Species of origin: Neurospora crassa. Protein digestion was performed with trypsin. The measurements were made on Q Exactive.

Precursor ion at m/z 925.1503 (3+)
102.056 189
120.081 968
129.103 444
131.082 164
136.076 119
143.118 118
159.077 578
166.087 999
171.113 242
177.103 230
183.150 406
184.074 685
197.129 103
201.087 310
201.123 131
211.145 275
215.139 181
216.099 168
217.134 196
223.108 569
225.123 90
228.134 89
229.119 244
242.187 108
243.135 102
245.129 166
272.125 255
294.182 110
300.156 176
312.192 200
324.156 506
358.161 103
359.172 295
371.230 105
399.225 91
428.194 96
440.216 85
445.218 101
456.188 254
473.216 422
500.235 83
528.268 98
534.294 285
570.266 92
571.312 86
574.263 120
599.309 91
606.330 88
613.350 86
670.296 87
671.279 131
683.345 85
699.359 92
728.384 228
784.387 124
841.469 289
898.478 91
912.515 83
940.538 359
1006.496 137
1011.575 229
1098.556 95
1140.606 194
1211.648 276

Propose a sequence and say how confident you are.
LKELEDLVAEAVEINTPFNNPITGF (0.99)

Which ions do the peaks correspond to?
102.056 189 imm(E)
120.081 968 imm(F)
129.103 444 n/a
131.082 164 n/a
136.076 119 n/a
143.118 118 n/a
159.077 578 n/a
166.087 999 y1
171.113 242 n/a
177.103 230 n/a
183.150 406 n/a
184.074 685 n/a
197.129 103 n/a
201.087 310 n/a
201.123 131 n/a
211.145 275 n/a
215.139 181 n/a
216.099 168 n/a
217.134 196 n/a
223.108 569 y2
225.123 90 n/a
228.134 89 n/a
229.119 244 n/a
242.187 108 b2
243.135 102 n/a
245.129 166 n/a
272.125 255 internal-AEA
294.182 110 internal-PIT-H2O
300.156 176 internal-VAE
312.192 200 internal-PIT
324.156 506 y3
358.161 103 internal-LED
359.172 295 internal-PFN
371.230 105 b3
399.225 91 internal-DLVA
428.194 96 n/a
440.216 85 n/a
445.218 101 n/a
456.188 254 n/a
473.216 422 internal-PFNN
500.235 83 n/a
528.268 98 n/a
534.294 285 y5
570.266 92 internal-PFNNP
571.312 86 n/a
574.263 120 n/a
599.309 91 n/a
606.330 88 b11^2
613.350 86 n/a
670.296 87 n/a
671.279 131 n/a
683.345 85 n/a
699.359 92 n/a
728.384 228 b6
784.387 124 n/a
841.469 289 b7
898.478 91 n/a
912.515 83 n/a
940.538 359 b8
1006.496 137 y9
1011.575 229 b9
1098.556 95 n/a
1140.606 194 n/a
1211.648 276 b11